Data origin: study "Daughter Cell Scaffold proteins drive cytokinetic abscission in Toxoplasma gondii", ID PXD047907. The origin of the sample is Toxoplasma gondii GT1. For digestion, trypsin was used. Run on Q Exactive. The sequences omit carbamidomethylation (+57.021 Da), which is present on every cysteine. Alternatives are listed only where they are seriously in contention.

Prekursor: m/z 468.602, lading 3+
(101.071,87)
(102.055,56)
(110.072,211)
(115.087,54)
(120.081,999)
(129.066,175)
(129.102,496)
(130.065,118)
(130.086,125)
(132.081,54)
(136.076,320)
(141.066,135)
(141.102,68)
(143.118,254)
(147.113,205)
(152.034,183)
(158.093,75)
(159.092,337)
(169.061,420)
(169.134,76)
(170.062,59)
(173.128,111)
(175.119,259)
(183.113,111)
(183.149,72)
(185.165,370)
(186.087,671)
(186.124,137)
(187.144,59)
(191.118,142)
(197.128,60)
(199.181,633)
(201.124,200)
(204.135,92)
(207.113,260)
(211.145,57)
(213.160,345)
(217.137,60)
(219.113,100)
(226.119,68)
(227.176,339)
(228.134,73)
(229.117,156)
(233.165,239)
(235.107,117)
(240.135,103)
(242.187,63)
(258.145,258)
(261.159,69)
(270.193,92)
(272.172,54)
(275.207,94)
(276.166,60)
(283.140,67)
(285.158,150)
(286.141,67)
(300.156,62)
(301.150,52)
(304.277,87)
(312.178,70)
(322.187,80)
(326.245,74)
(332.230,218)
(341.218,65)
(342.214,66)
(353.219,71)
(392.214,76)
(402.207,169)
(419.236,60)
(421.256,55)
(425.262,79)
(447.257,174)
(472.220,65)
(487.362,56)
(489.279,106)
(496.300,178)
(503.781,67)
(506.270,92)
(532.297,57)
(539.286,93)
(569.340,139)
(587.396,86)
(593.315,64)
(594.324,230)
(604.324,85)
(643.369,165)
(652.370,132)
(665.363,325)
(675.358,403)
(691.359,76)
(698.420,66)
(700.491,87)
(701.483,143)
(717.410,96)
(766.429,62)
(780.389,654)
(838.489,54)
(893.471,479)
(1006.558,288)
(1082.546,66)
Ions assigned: 101.071: immonium Q | 120.081: immonium F | 129.102: y1-18 | 130.086: y1-17 | 147.113: y1 | 158.093: a2 | 169.061: b2-17 | 170.062: b2-17 iso1 | 186.087: b2 | 275.207: y2 | 285.158: b3 | 300.156: IDA internal | 301.150: DGK internal | 326.245: VLL internal | 332.230: y3 | 341.218: QVL internal | 447.257: y4 | 503.781: y9^2+ | 594.324: y5 | 665.363: y6 | 780.389: y7 | 893.471: y8 | 1006.558: y9
Shortlist:
- GQVLLIDAFDGKK, 99%
Modifications: none
Intensity explained: 37%
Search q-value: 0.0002
Measured neutral mass: 1402.784 Da
Stretches of unproven order: G1-Q2